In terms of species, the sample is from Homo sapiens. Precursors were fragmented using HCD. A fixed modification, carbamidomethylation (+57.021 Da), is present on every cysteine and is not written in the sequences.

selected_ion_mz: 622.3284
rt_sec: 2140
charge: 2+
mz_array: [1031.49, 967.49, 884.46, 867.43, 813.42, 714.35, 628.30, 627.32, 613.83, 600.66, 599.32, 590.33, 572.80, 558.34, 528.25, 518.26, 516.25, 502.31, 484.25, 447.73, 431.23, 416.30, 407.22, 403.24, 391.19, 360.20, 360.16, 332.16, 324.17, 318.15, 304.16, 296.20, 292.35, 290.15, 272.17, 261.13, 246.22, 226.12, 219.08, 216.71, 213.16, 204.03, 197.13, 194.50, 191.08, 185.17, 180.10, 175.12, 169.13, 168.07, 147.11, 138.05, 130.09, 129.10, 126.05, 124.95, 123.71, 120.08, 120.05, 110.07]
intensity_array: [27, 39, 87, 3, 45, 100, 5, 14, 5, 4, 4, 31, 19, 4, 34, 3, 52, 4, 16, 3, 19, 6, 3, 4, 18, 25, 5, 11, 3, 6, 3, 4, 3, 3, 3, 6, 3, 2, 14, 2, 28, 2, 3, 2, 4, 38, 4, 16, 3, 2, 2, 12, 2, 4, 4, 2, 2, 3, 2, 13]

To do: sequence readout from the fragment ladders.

The precursor ion (m/z 622.3284, charge 2+) has a neutral mass of 1242.642 Da.

The y ions, taken from the C-terminus, build up from water plus a proton (19.018):
y1 175.12: +156.10 = R
y2 304.16: +129.04 = E
y3 391.19: +87.03 = S
y4 528.25: +137.06 = H
y5 627.32: +99.07 = V
y6 714.35: +87.03 = S
y7 813.42: +99.07 = V
y8 884.46: +71.04 = A
y9 1031.49: +147.03 = M(+15.99)
What remains between the final y ion and the whole peptide (MH+)? 212.16 = a gap (could be L/I + V, in either order)

b series, read from the N-terminus, beginning at a proton (1.007):
b2 213.16: +212.15 = a gap (could be L/I + V, in either order)
b3 360.20: +147.04 = M(+15.99)
b4 431.23: +71.03 = A

These singly charged ions give only part of the sequence: [212.15]M(ox)AVSVHSER.

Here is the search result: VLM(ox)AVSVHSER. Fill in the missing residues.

Gap 212.15 -> VL (212.152)
Peptide mass: 1242.639 Da (calculated).

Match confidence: near certain, 99%
Explained peaks:
y1 +R 175.12
y2 +E 304.16
y3 +S 391.19
y4 +H 528.25
y5 +V 627.32
y6 +S 714.35
y7 +V 813.42
y7(2+) 407.22
y8 +A 884.46
y9 +M(ox) 1031.49
y9(2+) 516.25
y10(2+) +L 572.80
b2 +VL 213.16
b3 +M(ox) 360.20
b4 +A 431.23
y8-NH3 867.43
y9-CH4SO 967.49
y9-CH4SO(2+) 484.25
b3-CH4SO 296.20
b6-H2O 599.32
a2 185.17
a4 403.24
p-CH4SO(2+) 590.33
internal M(ox)A-CO 191.08
internal M(ox)A 219.08
internal LM(ox) 261.13
internal M(ox)AV 318.15
internal SVH 324.17
internal LM(ox)A 332.16
imm. H 110.07